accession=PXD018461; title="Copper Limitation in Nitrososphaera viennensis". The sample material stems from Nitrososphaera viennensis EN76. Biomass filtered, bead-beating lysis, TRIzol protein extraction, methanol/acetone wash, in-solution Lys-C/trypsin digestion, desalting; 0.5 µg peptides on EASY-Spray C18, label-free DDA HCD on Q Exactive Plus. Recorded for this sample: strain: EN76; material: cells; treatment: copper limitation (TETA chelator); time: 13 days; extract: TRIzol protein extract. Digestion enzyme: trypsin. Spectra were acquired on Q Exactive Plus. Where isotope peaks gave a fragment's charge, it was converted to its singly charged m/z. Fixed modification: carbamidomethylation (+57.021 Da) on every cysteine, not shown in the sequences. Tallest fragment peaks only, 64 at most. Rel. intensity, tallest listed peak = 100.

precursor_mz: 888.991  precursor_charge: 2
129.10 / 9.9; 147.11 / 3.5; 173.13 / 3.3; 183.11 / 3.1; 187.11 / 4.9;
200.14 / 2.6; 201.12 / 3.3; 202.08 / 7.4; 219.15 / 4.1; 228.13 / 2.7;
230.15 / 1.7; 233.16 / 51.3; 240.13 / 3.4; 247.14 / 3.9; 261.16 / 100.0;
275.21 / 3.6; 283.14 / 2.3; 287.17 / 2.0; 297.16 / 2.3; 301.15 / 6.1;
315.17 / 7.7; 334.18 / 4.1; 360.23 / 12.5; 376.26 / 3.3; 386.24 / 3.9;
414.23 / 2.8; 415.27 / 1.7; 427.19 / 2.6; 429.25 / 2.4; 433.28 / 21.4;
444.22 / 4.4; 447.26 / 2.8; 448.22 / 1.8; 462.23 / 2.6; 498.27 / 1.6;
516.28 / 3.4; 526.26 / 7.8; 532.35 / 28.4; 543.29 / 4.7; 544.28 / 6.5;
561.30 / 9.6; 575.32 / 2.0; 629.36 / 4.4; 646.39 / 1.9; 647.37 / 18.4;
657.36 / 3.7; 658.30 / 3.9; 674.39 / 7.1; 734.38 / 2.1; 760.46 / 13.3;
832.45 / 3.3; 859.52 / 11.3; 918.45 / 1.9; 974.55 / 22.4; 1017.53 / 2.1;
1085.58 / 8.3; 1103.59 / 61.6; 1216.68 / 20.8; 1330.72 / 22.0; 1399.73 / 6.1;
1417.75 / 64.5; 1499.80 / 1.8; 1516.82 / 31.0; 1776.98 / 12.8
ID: IFVSNIEDVIDVGTKK (0.99)
Theoretical neutral mass: 1775.9669 Da
Explained intensity: 94%
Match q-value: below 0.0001
Species: Nitrososphaera viennensis
Measured neutral mass: 1775.967 Da
Assigned peaks: 261.16 b2, 1417.75 y13, 1103.59 y10, 233.16 a2, 1516.82 y14, 532.35 y5, 974.55 y9, 1330.72 y12, 433.28 y4, 1216.68 y11, 647.37 y6, 760.46 y7, 1776.98 parent, 360.23 b3, 859.52 y8, 129.10 y1-18, 561.30 b5, 1085.58 y10-18, 315.17 internal SNI, 202.08 internal SN, 674.39 b6, 544.28 b5-17, 301.15 internal VSN, 1399.73 y13-18, 187.11 internal VS, 543.29 b5-18, 629.36 y6-18, 334.18 internal FVS, 219.15 internal FV-28, 247.14 internal FV, 386.24 internal VGTK, 657.36 b6-17, 275.21 y2, 147.11 y1, 376.26 y3, 832.45 y15(2+), 414.23 internal VSNI, 447.26 b4, 228.13 internal NI, 200.14 internal NI-28, 429.25 b4-18, 297.16 internal SNI-18, 283.14 internal VSN-18, 1017.53 b9, 287.17 internal GTK, 918.45 b8, 646.39 a6, 1499.80 y14-17, 448.22 internal FVSN, 230.15 internal TK, 415.27 y4-18